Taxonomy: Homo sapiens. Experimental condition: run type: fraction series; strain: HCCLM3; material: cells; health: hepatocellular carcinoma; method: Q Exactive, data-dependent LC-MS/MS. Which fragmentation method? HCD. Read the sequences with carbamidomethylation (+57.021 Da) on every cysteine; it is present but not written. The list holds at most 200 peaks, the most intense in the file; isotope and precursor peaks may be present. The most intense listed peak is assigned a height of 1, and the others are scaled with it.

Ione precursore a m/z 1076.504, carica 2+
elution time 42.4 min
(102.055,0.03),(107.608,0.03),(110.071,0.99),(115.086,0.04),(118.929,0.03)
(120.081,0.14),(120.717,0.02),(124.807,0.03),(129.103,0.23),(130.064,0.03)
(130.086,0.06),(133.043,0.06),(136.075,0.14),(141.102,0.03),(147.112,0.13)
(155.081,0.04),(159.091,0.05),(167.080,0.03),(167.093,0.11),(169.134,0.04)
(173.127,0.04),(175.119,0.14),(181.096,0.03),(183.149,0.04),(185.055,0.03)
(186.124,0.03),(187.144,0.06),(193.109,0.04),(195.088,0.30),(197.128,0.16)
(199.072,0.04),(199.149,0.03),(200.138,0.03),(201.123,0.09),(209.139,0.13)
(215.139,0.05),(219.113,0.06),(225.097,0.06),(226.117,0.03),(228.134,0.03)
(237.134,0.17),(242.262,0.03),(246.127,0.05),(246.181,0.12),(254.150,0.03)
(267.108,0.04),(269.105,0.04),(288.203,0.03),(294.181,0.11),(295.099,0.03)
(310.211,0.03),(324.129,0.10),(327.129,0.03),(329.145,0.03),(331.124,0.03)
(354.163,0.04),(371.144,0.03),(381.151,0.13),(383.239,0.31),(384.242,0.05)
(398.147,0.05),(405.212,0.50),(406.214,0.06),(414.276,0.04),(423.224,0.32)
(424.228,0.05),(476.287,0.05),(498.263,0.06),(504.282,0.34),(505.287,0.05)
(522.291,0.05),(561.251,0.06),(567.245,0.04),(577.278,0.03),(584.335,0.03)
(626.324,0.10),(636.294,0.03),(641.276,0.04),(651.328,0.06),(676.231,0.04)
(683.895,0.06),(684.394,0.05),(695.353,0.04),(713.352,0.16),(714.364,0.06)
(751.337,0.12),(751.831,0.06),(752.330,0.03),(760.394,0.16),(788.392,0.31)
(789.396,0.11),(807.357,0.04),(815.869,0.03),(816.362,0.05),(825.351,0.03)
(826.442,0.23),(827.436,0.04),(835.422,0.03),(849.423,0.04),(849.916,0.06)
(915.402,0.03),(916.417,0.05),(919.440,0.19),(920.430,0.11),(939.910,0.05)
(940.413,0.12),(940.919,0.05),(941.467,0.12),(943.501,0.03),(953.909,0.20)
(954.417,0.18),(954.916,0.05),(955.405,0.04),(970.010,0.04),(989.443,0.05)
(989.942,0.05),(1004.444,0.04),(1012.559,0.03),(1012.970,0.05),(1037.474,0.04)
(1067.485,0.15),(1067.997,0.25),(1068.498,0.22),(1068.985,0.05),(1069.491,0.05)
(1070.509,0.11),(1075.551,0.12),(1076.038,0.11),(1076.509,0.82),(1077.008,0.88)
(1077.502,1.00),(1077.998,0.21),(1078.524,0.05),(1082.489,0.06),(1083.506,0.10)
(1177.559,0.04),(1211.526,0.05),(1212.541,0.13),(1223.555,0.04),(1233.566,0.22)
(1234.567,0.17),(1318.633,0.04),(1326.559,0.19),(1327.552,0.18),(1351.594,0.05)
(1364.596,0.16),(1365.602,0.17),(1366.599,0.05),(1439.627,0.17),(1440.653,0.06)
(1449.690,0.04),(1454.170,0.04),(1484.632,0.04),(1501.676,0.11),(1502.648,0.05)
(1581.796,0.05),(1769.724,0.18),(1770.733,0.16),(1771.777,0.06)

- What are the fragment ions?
  147.112 y1 +K | 246.181 y2 +V | 383.239 y3 +H | 498.263 y4 +D | 626.324 y5 +Q | 713.352 y6 +S | 826.442 y7 +I | 941.467 y8 +D | 1070.509 y9 +E | 1233.566 y10 +Y | 1364.596 y11 +M | 1501.676 y12 +H | 751.337 y12^2 | 815.869 y13^2 +E | 423.224 b4 | 522.291 b5 +V | 651.328 b6 +E | 788.392 b7 +H | 919.440 b8 +M | 1082.489 b9 +Y | 1211.526 b10 +E | 1326.559 b11 +D | 1439.627 b12 +I | 953.909 b16^2 | 129.103 y1-H2O | 130.086 y1-NH3 | 695.353 y6-H2O | 1484.632 y12-NH3 | 807.357 y13-NH3^2 | 405.212 b4-H2O | 504.282 b5-H2O | 181.096 a2 | 294.181 a3 | 760.394 a7 | 1067.485 prec-H2O^2 | 1067.997 prec-NH3^2 | 173.127 internal TV-CO | 187.144 internal LT-CO | 197.128 internal LT-H2O | 201.123 internal TV | 209.139 internal HV-CO | 215.139 internal LT | 237.134 internal HV | 267.108 internal EH | 269.105 internal HM | 331.124 internal SQD | 381.151 internal QDH | 398.147 internal EHM | 102.055 imm. E | 110.071 imm. H | 136.075 imm. Y | 384.242 y3+i | 406.214 b4-H2O+i | 424.228 b4+i | 505.287 b5-H2O+i | 789.396 b7+i | 954.417 b16^2+i | 954.916 b16^2+2i | 1068.498 prec-NH3^2+i | 1234.567 y10+i | 1327.552 b11+i | 1365.602 y11+i | 1366.599 y11+2i

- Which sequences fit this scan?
  * (-17.03)-QPLTVEHMYEDISQDHVK - 99%

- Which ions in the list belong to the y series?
  y1, y2, y3, y4, y5, y6, y7, y8, y9, y10, y11, y12 and y13.

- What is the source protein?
  Ubiquitin-like-conjugating enzyme ATG3 (ATG3, Q9NT62), residues 225 to 242.

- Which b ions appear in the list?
  b4, b5, b6, b7, b8, b9, b10, b11, b12 and b16.

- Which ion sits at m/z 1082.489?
  What appears at m/z 1082.489 is b9, namely the first 9 residues (QPLTVEHMY), charge 1+.